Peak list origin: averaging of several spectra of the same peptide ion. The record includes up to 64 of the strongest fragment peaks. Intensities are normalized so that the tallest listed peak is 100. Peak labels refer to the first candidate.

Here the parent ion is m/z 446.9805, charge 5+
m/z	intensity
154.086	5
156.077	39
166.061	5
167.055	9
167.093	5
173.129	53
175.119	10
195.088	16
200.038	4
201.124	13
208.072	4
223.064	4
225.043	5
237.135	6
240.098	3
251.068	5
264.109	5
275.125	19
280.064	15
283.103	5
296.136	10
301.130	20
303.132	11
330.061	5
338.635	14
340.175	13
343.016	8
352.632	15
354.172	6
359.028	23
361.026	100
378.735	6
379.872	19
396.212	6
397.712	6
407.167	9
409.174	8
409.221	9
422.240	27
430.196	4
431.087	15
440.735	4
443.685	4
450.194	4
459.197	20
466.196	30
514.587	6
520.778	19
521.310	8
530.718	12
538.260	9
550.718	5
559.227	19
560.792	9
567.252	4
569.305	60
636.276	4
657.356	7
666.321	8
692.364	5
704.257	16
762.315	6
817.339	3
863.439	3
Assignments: 156.08: y1+ +H; 430.20: y3+ +HH; 567.25: y4+ +H; 195.09: b2+ +HG; 407.17: b4+ +PD; 704.26: b6+ +C[Carbamidomethyl]H; 352.63: b6++; 817.34: b7+ +L; 409.17: b7++; 466.20: b8++ +N; 530.72: b9++ +E; 559.23: b10++ +G; 275.13: y2-H2O+; 636.28: y5-H2O+; 459.20: y8-H3PO4++; 550.72: b10-NH3++; 167.09: a2+
What it could be:
1) HGPDC[Carbamidomethyl]HLNEGVS[Phospho]GHSHHHH: 0.55
2) HGPDC[Carbamidomethyl]HLNEGVSGHS[Phospho]HHHH: 0.45
Same sequence; the site is what is uncertain.
Organism: Escherichia coli

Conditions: This one is from Escherichia coli. Fragmentation technique: HCD.